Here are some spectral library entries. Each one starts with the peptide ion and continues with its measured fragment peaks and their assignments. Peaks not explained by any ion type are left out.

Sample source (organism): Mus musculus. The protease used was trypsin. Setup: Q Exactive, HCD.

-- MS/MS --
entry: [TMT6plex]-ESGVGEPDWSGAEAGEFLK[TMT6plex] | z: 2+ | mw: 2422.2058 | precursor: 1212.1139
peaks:
102.06:2% <Imm-E>
120.08:9% <Imm-F>
159.09:11% <Imm-W>
187.07:3% <internal GE>
213.09:12% <internal PD>
230.17:100% <cleaved tag>
331.22:29% <a1+>
359.21:43% <b1+>
376.28:81% <y1+>
418.25:14% <a2+>
446.24:40% <b2+>
475.27:8% <a3+>
489.36:29% <y2+>
503.27:64% <b3+>
574.34:39% <a4+>
602.34:33% <b4+>
636.43:24% <y3+>
659.36:44% <b5+>
760.40:25% <a6+>
788.40:69% <b6+>
822.49:18% <y5+>
885.45:3% <b7+>
893.53:17% <y6+>
1000.48:28% <b8+>
1150.63:8% <y9+>
1237.66:4% <y10+>
1238.67:4% <y10+ iso1>
1423.73:12% <y11+>
1424.74:13% <y11+ iso1>
1635.81:10% <y13+>
Estimated probability: 0.99

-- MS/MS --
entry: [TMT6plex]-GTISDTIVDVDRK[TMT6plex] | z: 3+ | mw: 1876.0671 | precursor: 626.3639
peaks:
187.11:4% <internal VD-CO>
187.14:8% <internal TI-CO>
215.10:4% <internal VD>
215.14:5% <internal TI>
230.17:100% <cleaved tag>
258.18:5% <y2-NH3++>
266.69:60% <y2++>
287.19:8% <b1+>
360.25:5% <a2+>
373.74:61% <y4++>
376.28:35% <y1+>
388.24:16% <b2+>
473.33:9% <a3+>
501.32:13% <b3+>
515.35:8% <y2-NH3+>
532.38:9% <y2+>
587.85:24% <y8++>
588.36:26% <b4+>
620.36:4% <p-H2O+++>
630.38:13% <y3-NH3+>
688.88:4% <y10++>
703.38:44% <b5+>
729.44:4% <y4-NH3+>
746.47:7% <y4+>
786.42:10% <b6-H2O+>
804.43:23% <b6+>
844.47:6% <y5-NH3+>
917.52:9% <b7+>
960.57:5% <y6+>
1131.61:12% <b9+>
1345.71:4% <b11+>
Estimated probability: 0.99

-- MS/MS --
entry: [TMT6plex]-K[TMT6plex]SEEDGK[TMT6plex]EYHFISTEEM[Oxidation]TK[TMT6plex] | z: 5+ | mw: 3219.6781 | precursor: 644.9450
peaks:
102.06:8% <Imm-E>
110.07:55% <Imm-H>
120.08:42% <Imm-F>
136.08:9% <Imm-Y>
213.09:7% <internal TE-H2O>
230.16:6% <y2-H2O++>
230.17:58% <cleaved tag>
231.10:5% <internal TE>
376.28:57% <y1+>
402.26:13% <b3++>
459.31:9% <y2-H2O+>
477.32:55% <y2+>
487.96:10% <b7+++>
524.29:30% <b5++>
530.31:6% <internal DGK[TMT6plex]>
530.97:58% <b8+++>
560.36:20% <y3-CH4SO+>
585.32:98% <b9+++>
624.36:6% <y3+>
631.01:100% <b10+++>
680.03:21% <b11+++>
689.40:10% <y4-CH4SO+>
717.73:7% <b12+++>
795.95:6% <b8++>
877.48:10% <b9++>
946.01:6% <b10++>
Estimated probability: 0.99